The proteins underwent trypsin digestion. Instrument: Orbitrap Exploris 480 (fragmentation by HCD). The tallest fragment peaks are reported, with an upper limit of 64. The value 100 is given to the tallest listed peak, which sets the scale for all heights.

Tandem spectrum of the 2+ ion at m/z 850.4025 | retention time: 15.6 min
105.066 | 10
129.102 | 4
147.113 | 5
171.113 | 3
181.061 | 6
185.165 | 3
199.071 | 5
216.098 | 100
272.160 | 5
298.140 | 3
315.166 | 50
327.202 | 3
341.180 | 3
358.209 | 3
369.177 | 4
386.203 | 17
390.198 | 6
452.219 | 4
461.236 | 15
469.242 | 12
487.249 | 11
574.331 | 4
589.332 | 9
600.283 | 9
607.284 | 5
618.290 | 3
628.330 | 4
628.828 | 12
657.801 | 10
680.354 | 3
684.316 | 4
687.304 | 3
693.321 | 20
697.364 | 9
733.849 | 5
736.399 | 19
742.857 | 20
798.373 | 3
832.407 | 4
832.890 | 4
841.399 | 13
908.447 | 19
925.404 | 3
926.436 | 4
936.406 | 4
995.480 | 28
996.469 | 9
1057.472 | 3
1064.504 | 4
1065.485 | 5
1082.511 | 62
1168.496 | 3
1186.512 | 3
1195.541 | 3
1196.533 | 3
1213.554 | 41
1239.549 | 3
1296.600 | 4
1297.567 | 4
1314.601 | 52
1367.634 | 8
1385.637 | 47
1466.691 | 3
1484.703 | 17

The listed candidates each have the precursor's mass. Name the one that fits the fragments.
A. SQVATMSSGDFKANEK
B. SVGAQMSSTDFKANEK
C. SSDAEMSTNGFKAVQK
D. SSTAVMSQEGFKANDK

Candidate A.

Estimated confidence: confident, 99%
Peak labels: 147.113 y1, 390.198 y3, 461.236 y4, 589.332 y5, 736.399 y6, 908.447 y8, 995.480 y9, 1082.511 y10, 1213.554 y11, 607.284 y11^2+, 1314.601 y12, 657.801 y12^2+, 1385.637 y13, 693.321 y13^2+, 1484.703 y14, 742.857 y14^2+, 216.098 b2, 315.166 b3, 386.203 b4, 487.249 b5, 618.290 b6, 129.102 y1-18, 1064.504 y10-18, 1065.485 y10-17, 1195.541 y11-18, 1196.533 y11-17, 1296.600 y12-18, 1297.567 y12-17, 1367.634 y13-18, 684.316 y13-18^2+, 1466.691 y14-18, 733.849 y14-18^2+, 798.373 y15-17^2+, 199.071 b2-17, 298.140 b3-17, 369.177 b4-17, 469.242 b5-18, 600.283 b6-18, 358.209 a4, 841.399 precursor-18^2+, 171.113 internal-VA, 272.160 internal-VAT